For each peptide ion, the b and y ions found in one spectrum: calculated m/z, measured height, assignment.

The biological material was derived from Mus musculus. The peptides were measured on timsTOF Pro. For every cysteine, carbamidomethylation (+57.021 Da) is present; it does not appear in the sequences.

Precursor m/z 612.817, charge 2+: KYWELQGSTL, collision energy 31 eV
320.18 | 87 <y(3)>
377.20 | 100 <y(4)>
478.24 | 60 <b(3)>
505.26 | 18 <y(5)>
607.29 | 86 <b(4)>
618.35 | 18 <y(6)>
720.37 | 81 <b(5)>
747.39 | 45 <y(7)>
848.43 | 55 <b(6)>
905.45 | 24 <b(7)>
933.47 | 30 <y(8)>
992.48 | 45 <b(8)>
1093.53 | 36 <b(9)>

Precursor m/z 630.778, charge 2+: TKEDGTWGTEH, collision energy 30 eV
359.19 | 29 <b(3)>
386.17 | 26 <y(3)>
443.19 | 46 <y(4)>
474.22 | 27 <b(4)>
531.24 | 35 <b(5)>
629.27 | 52 <y(5)>
632.29 | 39 <b(6)>
730.32 | 40 <y(6)>
787.34 | 59 <y(7)>
818.37 | 31 <b(7)>
875.39 | 16 <b(8)>
902.36 | 87 <y(8)>
976.44 | 8 <b(9)>
1031.41 | 100 <y(9)>

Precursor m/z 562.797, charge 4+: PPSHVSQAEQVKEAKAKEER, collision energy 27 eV
303.16 | 100 <b(6)++>
304.16 | 77 <y(2)>
316.67 | 76 <y(5)++>
367.19 | 7 <b(7)++>
402.70 | 47 <b(8)++>
419.20 | 55 <b(4)>
433.20 | 98 <y(3)>
467.22 | 35 <b(9)++>
518.27 | 23 <b(5)>
531.25 | 70 <b(10)++>
544.81 | 56 <y(9)++>
561.30 | 46 <y(4)>
580.79 | 63 <b(11)++>
594.34 | 79 <y(10)++>
605.30 | 46 <b(6)>
632.34 | 38 <y(5)>
658.37 | 46 <y(11)++>
709.36 | 52 <b(13)++>
722.89 | 33 <y(12)++>
733.36 | 39 <b(7)>
758.41 | 47 <y(13)++>
760.43 | 33 <y(6)>
804.40 | 49 <b(8)>
822.44 | 47 <y(14)++>
831.47 | 36 <y(7)>
844.44 | 37 <b(16)++>
865.96 | 47 <y(15)++>
915.49 | 16 <y(16)++>
960.51 | 23 <y(8)>
1088.61 | 50 <y(9)>

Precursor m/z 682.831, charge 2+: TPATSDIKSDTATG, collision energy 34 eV
349.17 | 13 <y(4)>
371.19 | 94 <b(4)>
458.22 | 81 <b(5)>
573.25 | 67 <b(6)>
679.33 | 92 <y(7)>
686.34 | 86 <b(7)>
792.41 | 65 <y(8)>
901.46 | 28 <b(9)>
907.44 | 54 <y(9)>
994.47 | 72 <y(10)>
1016.49 | 81 <b(10)>
1095.52 | 100 <y(11)>

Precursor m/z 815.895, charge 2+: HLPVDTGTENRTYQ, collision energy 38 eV
447.27 | 100 <b(4)>
562.30 | 28 <b(5)>
567.29 | 51 <y(4)>
663.35 | 56 <b(6)>
681.33 | 79 <y(5)>
720.37 | 71 <b(7)>
950.46 | 42 <b(9)>
968.44 | 51 <y(8)>
1064.50 | 26 <b(10)>
1069.49 | 67 <y(9)>

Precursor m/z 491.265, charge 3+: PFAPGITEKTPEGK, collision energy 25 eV
316.17 | 34 <b(3)>
333.18 | 31 <y(3)>
413.22 | 22 <b(4)>
430.23 | 32 <y(4)>
445.23 | 48 <y(8)++>
470.24 | 46 <b(5)>
471.26 | 16 <b(9)++>
521.78 | 34 <b(10)++>
530.29 | 21 <y(10)++>
531.28 | 16 <y(5)>
570.31 | 27 <b(11)++>
578.81 | 100 <y(11)++>
583.32 | 24 <b(6)>
614.33 | 49 <y(12)++>
634.83 | 30 <b(12)++>
659.37 | 26 <y(6)>
663.34 | 19 <b(13)++>
684.37 | 22 <b(7)>
687.87 | 24 <y(13)++>
788.41 | 13 <y(7)>
889.46 | 32 <y(8)>
1002.55 | 19 <y(9)>
1042.56 | 4 <b(10)>
1059.57 | 19 <y(10)>

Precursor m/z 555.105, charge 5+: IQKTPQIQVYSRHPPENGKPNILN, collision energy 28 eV
348.71 | 46 <b(6)++>
359.23 | 38 <y(3)>
370.24 | 66 <b(3)>
405.25 | 69 <b(7)++>
469.28 | 100 <b(8)++>
471.29 | 52 <b(4)>
518.81 | 46 <b(9)++>
548.29 | 79 <y(10)++>
568.35 | 59 <b(5)>
570.32 | 61 <y(5)>
596.82 | 56 <y(11)++>
600.34 | 97 <b(10)++>
643.86 | 38 <b(11)++>
665.35 | 90 <y(12)++>
696.40 | 9 <b(6)>
698.42 | 43 <y(6)>
721.91 | 26 <b(12)++>
743.40 | 50 <y(13)++>
755.44 | 26 <y(7)>
790.44 | 82 <b(13)++>
809.49 | 23 <b(7)>
838.97 | 30 <b(14)++>
868.45 | 45 <y(15)++>
869.48 | 53 <y(8)>
917.98 | 37 <y(16)++>
937.55 | 37 <b(8)>
982.01 | 44 <y(17)++>
998.53 | 52 <y(9)>
1038.55 | 21 <y(18)++>
1095.58 | 46 <y(10)>

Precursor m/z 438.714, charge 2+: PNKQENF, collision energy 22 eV
340.20 | 23 <b(3)>
409.17 | 12 <y(3)>
468.26 | 30 <b(4)>
537.23 | 15 <y(4)>
597.30 | 56 <b(5)>
665.33 | 38 <y(5)>
711.34 | 39 <b(6)>
779.37 | 100 <y(6)>

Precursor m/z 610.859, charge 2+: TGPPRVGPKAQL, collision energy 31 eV
331.20 | 94 <y(3)>
509.28 | 76 <b(5)>
608.35 | 65 <b(6)>
613.37 | 47 <y(6)>
665.37 | 76 <b(7)>
762.43 | 53 <b(8)>
890.52 | 71 <b(9)>
961.56 | 86 <b(10)>
965.59 | 100 <y(9)>

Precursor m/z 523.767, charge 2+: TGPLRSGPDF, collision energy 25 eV
369.21 | 57 <b(4)>
378.17 | 36 <y(3)>
435.19 | 14 <y(4)>
522.22 | 34 <y(5)>
525.31 | 57 <b(5)>
612.35 | 27 <b(6)>
669.37 | 53 <b(7)>
678.32 | 74 <y(6)>
791.40 | 11 <y(7)>
881.45 | 74 <b(9)>
888.46 | 100 <y(8)>
945.48 | 36 <y(9)>

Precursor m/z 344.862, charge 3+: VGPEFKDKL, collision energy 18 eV
375.22 | 13 <y(3)>
383.19 | 11 <b(4)>
438.74 | 27 <y(7)++>
467.26 | 100 <y(8)++>
503.32 | 11 <y(4)>
650.39 | 24 <y(5)>
773.38 | 8 <b(7)>
779.43 | 33 <y(6)>
876.48 | 1 <y(7)>

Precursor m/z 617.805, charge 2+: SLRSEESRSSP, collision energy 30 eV
357.22 | 100 <b(3)>
533.27 | 87 <y(5)>
702.34 | 64 <b(6)>
789.37 | 55 <b(7)>
878.39 | 84 <y(8)>

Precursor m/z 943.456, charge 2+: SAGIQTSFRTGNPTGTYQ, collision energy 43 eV
310.14 | 84 <y(2)>
329.18 | 70 <b(4)>
457.24 | 100 <b(5)>
468.21 | 69 <y(4)>
558.29 | 81 <b(6)>
645.32 | 45 <b(7)>
666.31 | 86 <y(6)>
837.37 | 49 <y(8)>
948.49 | 14 <b(9)>
1049.54 | 70 <b(10)>
1094.52 | 69 <y(10)>